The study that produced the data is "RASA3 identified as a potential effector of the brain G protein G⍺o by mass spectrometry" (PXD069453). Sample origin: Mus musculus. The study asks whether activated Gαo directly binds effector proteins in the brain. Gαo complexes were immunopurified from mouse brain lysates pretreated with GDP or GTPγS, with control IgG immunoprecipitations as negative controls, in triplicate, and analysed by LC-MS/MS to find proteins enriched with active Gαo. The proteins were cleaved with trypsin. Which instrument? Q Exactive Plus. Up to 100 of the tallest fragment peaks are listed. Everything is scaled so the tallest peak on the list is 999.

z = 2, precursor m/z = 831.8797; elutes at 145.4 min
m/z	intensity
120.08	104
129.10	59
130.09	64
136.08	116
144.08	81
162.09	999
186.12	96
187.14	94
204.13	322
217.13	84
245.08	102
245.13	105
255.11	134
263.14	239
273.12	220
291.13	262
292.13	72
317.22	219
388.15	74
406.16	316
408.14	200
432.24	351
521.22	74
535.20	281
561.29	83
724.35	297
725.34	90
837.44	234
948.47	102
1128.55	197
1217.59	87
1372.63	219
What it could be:
  [Acetyl]-FTDEYQLYEDIGK (prob. 85%)
Chemical formula: C76H107N15O27
Theoretical neutral mass: 1661.7461 Da
Mass error: -0.7 ppm
Explained intensity: 89%
Bonds covered: 9 of 12
Taxon: Mus musculus
Observed mass: 1661.745 Da
What each peak is:
- y2, 204.13
- y3, 317.22
- y4, 432.24
- y5, 561.29
- y6, 724.35
- y7, 837.44
- y9, 1128.55
- y11, 1372.63
- b2, 291.13
- b3, 406.16
- b4, 535.20
- y1-18, 129.10
- y1-17, 130.09
- y2-18, 186.12
- y8-17, 948.47
- b2-18, 273.12
- b3-18, 388.15
- a1, 162.09
- a2, 263.14
- int(DE), 245.08
- int(YQ), 292.13
- int(DEY), 408.14
- int(LYED), 521.22
- imm. F, 120.08
- imm. Y, 136.08